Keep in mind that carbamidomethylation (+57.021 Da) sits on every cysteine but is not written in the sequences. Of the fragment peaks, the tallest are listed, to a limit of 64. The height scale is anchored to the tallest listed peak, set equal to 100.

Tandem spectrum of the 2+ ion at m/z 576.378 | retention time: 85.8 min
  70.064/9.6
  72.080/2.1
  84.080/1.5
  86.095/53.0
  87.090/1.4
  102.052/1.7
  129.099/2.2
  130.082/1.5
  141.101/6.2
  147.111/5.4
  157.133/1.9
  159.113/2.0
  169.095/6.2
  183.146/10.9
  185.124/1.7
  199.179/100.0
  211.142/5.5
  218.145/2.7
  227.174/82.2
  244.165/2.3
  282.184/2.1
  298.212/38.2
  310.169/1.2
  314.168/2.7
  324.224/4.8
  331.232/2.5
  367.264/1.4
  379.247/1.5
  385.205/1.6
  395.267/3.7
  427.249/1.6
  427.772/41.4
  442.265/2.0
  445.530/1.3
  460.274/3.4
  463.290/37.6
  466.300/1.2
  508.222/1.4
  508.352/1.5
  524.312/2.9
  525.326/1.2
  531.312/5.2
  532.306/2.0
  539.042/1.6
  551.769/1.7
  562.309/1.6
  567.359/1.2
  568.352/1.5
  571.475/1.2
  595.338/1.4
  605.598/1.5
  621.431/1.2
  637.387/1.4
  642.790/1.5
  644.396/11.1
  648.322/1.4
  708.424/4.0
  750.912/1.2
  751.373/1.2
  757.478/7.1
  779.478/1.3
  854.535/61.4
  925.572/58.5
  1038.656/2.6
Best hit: LIAPILAELAK (prob. 0.90)
Chemical formula: C55H98N12O14; Matched intensity: 88%; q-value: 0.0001; Precursor neutral mass: 1150.741 Da
Matched peaks: 199.179 a2 | 227.174 b2 | 854.535 y8 | 925.572 y9 | 86.095 imm L/I | 427.772 y8^2+ | 298.212 b3 | 463.290 y9^2+ | 644.396 y6 | 70.064 imm P | 757.478 y7 | 169.095 int AP | 141.101 int AP-CO | 211.142 int PI | 147.111 y1 | 531.312 y5 | 395.267 b4 | 460.274 y4 | 314.168 int LAE | 1038.656 y10 | 331.232 y3 | 442.265 y4-H2O | 385.205 int AELA | 379.247 y7^2+ | 84.080 imm K-NH3 | 508.352 b5 | 637.387 int PILAEL | 621.431 b6 | 567.359 precursor-H2O^2+

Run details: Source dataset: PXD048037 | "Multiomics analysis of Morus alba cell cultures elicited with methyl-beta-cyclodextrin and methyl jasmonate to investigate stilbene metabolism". Sample origin: Morus alba. Experimental condition: material: suspension culture cells; extract: total protein, phenol extraction, tryptic digest. Enzyme: trypsin. Instrument and fragmentation method: 6550 iFunnel Q-TOF LC/MS, CID.